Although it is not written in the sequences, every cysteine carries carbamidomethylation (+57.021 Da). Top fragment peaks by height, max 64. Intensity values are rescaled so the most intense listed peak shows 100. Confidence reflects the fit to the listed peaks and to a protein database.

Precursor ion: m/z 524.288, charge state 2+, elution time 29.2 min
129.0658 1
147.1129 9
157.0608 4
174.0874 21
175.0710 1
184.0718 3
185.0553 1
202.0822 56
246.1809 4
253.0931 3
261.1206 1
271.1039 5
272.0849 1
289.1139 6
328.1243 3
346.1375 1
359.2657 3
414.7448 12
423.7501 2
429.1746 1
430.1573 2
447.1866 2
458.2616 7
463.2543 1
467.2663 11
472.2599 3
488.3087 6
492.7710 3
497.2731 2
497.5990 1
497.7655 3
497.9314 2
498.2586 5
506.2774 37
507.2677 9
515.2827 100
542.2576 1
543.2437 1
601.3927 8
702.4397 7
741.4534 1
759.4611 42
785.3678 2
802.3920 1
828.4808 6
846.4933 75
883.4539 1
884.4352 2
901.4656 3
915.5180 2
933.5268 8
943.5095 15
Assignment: NSSGTIELVK (confident, 99%)
PTMs: none
Calculated monoisotopic mass: 1046.5608 Da
Bonds covered: 9 of 9
Peak labels: y1 (147.1129), int SS-H2O (157.0608), a2 (174.0874), int SS (175.0710), b2-H2O (184.0718), b2-NH3 (185.0553), b2 (202.0822), y2 (246.1809), a3 (261.1206), b3-H2O (271.1039), b3-NH3 (272.0849), b3 (289.1139), b4-H2O (328.1243), b4 (346.1375), y3 (359.2657), y8-H2O²⁺ (414.7448), y8²⁺ (423.7501), b5-H2O (429.1746), b5-NH3 (430.1573), b5 (447.1866), y9-H2O²⁺ (458.2616), y9²⁺ (467.2663), y4 (488.3087), prec-H2O²⁺ (515.2827), b6-H2O (542.2576), b6-NH3 (543.2437), y5 (601.3927), y6 (702.4397), y7-H2O (741.4534), y7 (759.4611), b8-NH3 (785.3678), b8 (802.3920), y8-H2O (828.4808), y8 (846.4933), b9-H2O (883.4539), b9-NH3 (884.4352), b9 (901.4656), y9-H2O (915.5180), y9 (933.5268)

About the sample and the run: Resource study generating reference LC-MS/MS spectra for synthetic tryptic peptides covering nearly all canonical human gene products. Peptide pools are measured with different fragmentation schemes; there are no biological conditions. Sample details: run type: standard. Fragmentation used: HCD. Sample: chemically synthesised peptides.